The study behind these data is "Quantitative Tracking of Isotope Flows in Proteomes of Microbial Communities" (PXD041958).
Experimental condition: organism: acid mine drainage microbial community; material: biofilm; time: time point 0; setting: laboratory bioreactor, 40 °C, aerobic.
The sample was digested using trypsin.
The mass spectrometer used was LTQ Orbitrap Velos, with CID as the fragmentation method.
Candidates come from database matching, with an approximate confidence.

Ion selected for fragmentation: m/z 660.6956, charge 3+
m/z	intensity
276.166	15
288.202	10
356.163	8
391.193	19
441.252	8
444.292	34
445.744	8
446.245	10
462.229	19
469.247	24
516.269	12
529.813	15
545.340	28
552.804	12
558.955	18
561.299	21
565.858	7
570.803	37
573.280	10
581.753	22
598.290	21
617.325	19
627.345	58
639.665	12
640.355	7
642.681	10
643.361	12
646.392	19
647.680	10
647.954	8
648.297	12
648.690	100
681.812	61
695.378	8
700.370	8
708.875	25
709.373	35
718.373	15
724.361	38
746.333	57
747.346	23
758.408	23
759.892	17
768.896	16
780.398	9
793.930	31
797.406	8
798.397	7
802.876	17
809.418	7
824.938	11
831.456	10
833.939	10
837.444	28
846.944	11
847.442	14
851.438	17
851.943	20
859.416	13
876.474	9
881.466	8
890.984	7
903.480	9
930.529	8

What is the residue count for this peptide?
Its length is 19 residues.

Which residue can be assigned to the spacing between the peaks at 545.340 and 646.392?
Spacing 101.052 -> threonine (T), residue mass 101.048.

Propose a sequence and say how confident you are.
SLLPHVIGGTEETTTGVIR [0.99]

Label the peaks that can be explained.
y(2): 288.202
y(4): 444.292
y(5): 545.340
y(6): 646.392
y(8): 876.474
y(16)++: 833.939
b(11)++: 552.804
b(12)++: 617.325
b(14)++: 718.373
b(15)++: 768.896
b(16)++: 797.406
b(17)++: 846.944
b(18)++: 903.480
y(16)-H2O++: 824.938
b(14)-H2O++: 709.373
b(15)-H2O++: 759.892
b(17)++ M+1: 847.442

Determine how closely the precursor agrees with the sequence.
Calc. m/z 660.6969, error -1.9 ppm.

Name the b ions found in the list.
b11, b12, b14, b15, b16, b17 and b18.

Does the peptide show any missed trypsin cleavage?
No, none.